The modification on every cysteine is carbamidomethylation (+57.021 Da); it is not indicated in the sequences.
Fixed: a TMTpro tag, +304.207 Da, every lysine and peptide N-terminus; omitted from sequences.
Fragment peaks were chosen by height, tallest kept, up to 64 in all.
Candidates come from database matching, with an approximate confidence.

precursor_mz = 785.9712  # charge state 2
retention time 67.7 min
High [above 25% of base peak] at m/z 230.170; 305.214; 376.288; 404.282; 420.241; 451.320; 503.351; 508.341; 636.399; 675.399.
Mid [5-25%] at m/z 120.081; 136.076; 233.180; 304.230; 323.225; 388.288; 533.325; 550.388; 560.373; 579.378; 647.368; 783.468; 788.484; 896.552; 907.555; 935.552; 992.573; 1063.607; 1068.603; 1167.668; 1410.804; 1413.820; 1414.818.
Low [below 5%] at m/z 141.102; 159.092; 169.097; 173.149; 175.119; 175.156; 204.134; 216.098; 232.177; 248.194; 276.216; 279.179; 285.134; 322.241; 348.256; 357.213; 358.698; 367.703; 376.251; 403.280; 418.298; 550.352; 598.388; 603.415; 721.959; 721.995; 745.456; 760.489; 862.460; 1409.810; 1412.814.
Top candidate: VVGDLFGAGK (probable)
Mass error: -6.2 ppm
Matched intensity: 68%
From protein: Methionine synthase (Mtr, Q9Z2Q4)
Fragment matches: y(1) 451.320 | y(2) 508.341 | y(3) 579.378 | y(4) 636.399 | y(5) 783.468 | y(6) 896.552 | y(8) 1068.603 | y(9) 1167.668 | b(1) 404.282 | b(2) 503.351 | b(3) 560.373 | b(4) 675.399 | b(5) 788.484 | b(6) 935.552 | b(7) 992.573 | b(8) 1063.607 | a(1) 376.288 | a(5) 760.489 | a(6) 907.555 | Imm-F 120.081 | tag ion 305.214

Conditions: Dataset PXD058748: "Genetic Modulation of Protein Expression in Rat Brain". Source species: Rattus norvegicus. The sample: material: whole brain. Peptides were generated by digestion with trypsin. MS2 spectra: HCD, acquired on Orbitrap Fusion.